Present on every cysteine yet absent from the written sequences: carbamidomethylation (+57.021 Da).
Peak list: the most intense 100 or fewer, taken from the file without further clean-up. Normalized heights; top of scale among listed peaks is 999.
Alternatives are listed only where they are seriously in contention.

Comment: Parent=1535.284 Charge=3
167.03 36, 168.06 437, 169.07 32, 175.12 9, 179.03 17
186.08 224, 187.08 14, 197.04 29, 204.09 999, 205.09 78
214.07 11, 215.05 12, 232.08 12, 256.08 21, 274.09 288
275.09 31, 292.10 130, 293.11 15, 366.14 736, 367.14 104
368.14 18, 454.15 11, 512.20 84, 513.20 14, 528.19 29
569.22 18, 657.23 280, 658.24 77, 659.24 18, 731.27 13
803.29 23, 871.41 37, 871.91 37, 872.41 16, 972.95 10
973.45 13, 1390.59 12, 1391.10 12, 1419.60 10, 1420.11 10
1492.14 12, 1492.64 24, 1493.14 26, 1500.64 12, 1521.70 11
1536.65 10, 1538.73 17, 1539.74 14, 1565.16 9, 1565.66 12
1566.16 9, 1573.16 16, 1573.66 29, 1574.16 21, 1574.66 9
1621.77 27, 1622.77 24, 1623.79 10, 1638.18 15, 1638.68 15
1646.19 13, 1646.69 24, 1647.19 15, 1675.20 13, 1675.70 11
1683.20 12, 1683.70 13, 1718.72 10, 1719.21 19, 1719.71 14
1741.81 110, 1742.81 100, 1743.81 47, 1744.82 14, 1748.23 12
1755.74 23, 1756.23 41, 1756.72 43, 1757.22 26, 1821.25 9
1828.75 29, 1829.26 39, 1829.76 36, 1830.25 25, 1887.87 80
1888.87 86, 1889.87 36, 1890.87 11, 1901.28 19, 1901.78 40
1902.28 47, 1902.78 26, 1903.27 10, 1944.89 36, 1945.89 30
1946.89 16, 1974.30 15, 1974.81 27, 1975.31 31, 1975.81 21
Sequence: none found
Precursor neutral mass: 4602.830 Da

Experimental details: Protease: trypsin. The fragmentation method was HCD.